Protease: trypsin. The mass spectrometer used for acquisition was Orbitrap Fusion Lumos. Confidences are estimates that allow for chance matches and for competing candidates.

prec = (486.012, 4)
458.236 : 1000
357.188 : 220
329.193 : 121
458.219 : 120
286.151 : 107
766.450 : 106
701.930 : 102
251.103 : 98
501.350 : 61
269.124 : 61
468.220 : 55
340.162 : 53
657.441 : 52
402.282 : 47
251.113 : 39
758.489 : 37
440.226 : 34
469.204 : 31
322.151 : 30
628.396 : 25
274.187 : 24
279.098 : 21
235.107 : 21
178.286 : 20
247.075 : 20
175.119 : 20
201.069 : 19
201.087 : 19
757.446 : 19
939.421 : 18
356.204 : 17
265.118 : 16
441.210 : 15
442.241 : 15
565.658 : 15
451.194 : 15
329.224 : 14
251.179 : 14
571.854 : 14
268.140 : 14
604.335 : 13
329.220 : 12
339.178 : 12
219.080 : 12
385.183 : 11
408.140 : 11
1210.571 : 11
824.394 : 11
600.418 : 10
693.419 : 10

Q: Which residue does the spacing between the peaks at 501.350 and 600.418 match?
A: gap=99.068; residue=valine (V); residue mass=99.068

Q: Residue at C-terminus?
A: Arginine, R.

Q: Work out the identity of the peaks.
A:
| m/z | ion |
|---|---|
| 175.119 | y1 |
| 274.187 | y2 |
| 402.282 | y3 |
| 501.350 | y4 |
| 251.179 | y4 2+ |
| 600.418 | y5 |
| 657.441 | y6 |
| 329.224 | y6 2+ |
| 758.489 | y7 |
| 571.854 | y10 2+ |
| 628.396 | y11 2+ |
| 701.930 | y12 2+ |
| 766.450 | y13 2+ |
| 565.658 | y14 3+ |
| 247.075 | b2 |
| 693.419 | y12-NH3 2+ |
| 757.446 | y13-H2O 2+ |
| 219.080 | a2 |
| 408.140 | DYE internal |

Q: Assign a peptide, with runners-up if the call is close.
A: MDYEFLRDITGVVKVR (prob. 0.99)

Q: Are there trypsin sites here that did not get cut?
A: Yes, 2; the enzyme did not cut after R7 and K14.

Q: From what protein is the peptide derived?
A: UPF0231 protein YacL (yacL, P0A8E6), residues 1 to 16.